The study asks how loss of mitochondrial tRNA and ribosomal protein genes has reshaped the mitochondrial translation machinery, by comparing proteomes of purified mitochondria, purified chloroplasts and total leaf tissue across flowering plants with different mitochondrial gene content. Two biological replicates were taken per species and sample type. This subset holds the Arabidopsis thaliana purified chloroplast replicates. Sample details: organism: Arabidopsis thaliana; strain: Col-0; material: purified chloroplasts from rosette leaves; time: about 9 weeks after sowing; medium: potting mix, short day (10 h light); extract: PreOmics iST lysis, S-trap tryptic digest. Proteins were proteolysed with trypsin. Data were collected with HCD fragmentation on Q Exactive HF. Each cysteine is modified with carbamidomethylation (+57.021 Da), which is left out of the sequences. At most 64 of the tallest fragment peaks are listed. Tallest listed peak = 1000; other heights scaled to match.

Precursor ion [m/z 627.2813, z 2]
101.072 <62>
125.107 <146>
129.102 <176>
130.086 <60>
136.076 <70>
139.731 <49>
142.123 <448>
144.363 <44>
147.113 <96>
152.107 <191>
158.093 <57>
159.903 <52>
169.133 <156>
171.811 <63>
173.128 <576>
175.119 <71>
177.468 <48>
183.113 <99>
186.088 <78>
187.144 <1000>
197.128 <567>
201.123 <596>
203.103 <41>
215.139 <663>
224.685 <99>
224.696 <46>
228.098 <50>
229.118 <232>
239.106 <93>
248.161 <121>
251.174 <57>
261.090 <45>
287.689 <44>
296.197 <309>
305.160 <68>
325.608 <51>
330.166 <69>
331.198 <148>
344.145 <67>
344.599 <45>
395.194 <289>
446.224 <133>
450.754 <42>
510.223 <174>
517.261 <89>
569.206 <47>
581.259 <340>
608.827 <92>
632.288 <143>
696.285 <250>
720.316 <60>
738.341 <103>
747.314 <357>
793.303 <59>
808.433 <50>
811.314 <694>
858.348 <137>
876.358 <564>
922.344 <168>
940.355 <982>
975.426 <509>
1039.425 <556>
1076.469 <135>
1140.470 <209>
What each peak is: 147.113 y1 +K, 248.161 y2 +T, 395.194 y3 +M(+15.99), 510.223 y4 +D, 581.259 y5 +A, 696.285 y6 +D, 811.314 y7 +D, 940.355 y8 +E, 1039.425 y9 +V, 1140.470 y10 +T, 215.139 b2 +LT, 129.102 y1-H2O, 130.086 y1-NH3, 331.198 y3-CH4SO, 446.224 y4-CH4SO, 517.261 y5-CH4SO, 632.288 y6-CH4SO, 747.314 y7-CH4SO, 793.303 y7-H2O, 876.358 y8-CH4SO, 922.344 y8-H2O, 975.426 y9-CH4SO, 1076.469 y10-CH4SO, 197.128 b2-H2O, 296.197 b3-H2O, 187.144 a2, 173.128 int. TV-CO, 183.113 int. TV-H2O, 201.123 int. TV, 229.118 int. VE, 330.166 int. TVE, 344.145 int. VED
Assignment: LTVEDDADM(+15.99)TK (almost certain)
PTMs: oxidation on M9
Calculated mass: 1252.5493 Da
Matched intensity: 79%
Bonds covered: 10 of 10
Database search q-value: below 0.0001
Neutral mass: 1252.548 Da
Residues the ladder does not order: none